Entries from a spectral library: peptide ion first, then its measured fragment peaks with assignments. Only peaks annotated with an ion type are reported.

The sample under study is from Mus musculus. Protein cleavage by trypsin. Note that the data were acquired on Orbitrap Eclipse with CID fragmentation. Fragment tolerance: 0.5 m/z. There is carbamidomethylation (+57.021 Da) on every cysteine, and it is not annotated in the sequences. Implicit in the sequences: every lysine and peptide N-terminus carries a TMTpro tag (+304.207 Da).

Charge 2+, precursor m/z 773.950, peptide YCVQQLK
433.24  43 = y1-H2O
451.37  72 = y1
468.30  44 = b1
564.51  36 = y2
692.48  51 = y3
727.52  51 = b3
765.33  87 = precursor-H2O 2+
820.57  41 = y4
855.57  31 = b4
983.48  70 = b5
1079.72  76 = y6
1096.70  100 = b6
Match confidence: 98%

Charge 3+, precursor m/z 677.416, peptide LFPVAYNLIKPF
263.17  14 = y2
546.51  5 = b7-H2O 2+
555.31  3 = b7 2+
611.97  27 = b8 2+
659.65  7 = b9-H2O 2+
695.58  5 = y3
808.56  5 = y4
832.52  3 = b5
884.59  100 = b10 2+
Match confidence: 99%

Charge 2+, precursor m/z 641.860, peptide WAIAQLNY
296.08  28 = y2
392.29  10 = y3-NH3
409.22  22 = y3
491.47  12 = b1
537.43  18 = y4
562.46  28 = b2
591.33  8 = y5-NH3
608.56  29 = y5
633.12  63 = precursor-H2O 2+
675.50  100 = b3
721.40  9 = y6
746.57  48 = b4
792.54  7 = y7
874.60  96 = b5
987.65  100 = b6
Match confidence: 99%

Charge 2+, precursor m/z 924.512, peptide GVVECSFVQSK
451.38  31 = y1
461.32  50 = b2
538.41  47 = y2
560.43  49 = b3
649.43  28 = y3-NH3
666.55  60 = y3
689.36  37 = b4
765.55  59 = y4
849.54  37 = b5
912.56  42 = y5
915.75  27 = precursor-H2O 2+
999.67  26 = y6
1065.54  22 = b7-H2O
1083.75  42 = b7
1159.61  70 = y7
1164.59  22 = b8-H2O
1182.65  100 = b8
1288.64  87 = y8
1310.81  79 = b9
1379.91  17 = b10-H2O
1387.80  54 = y9
Match confidence: 99%